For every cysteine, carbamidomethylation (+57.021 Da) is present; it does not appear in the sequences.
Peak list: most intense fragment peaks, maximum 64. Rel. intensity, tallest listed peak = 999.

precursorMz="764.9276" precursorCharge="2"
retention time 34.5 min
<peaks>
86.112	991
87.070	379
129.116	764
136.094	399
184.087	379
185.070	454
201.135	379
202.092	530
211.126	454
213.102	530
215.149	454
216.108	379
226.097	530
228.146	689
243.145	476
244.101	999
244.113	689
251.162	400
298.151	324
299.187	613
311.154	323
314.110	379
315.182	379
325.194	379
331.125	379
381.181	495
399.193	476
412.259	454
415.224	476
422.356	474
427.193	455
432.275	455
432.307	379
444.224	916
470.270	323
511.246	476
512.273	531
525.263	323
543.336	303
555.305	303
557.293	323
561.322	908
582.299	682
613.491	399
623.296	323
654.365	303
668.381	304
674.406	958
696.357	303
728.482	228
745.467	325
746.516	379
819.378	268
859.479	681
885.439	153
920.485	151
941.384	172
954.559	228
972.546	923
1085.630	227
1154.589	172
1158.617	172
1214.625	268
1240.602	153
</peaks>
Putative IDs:
1. LSNEILNALETALK [confident]
Modifications: none | Formula: C67H117N17O23 | Calculated monoisotopic mass: 1527.8508 Da | Precursor mass error: -6.7 ppm | Intensity explained: 28% | Cleavages seen: 7 of 13 | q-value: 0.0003 | Observed mass: 1527.841 Da | Residues whose order the peaks leave open: L1-E4, T11-K14
Labelled peaks:
* 298.15 = b3-NH3
* 331.13 = int SNE
* 412.26 = int ILNA
* 427.19 = b4-NH3
* 432.28 = y4
* 444.22 = b4
* 543.34 = y10++
* 557.29 = b5
* 561.32 = y5
* 674.41 = y6
* 745.47 = y7
* 859.48 = y8
* 954.56 = y9-H2O
* 972.55 = y9
* 1085.63 = y10

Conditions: Experimental condition: organism: Helicobacter pylori. Digestion was done with trypsin.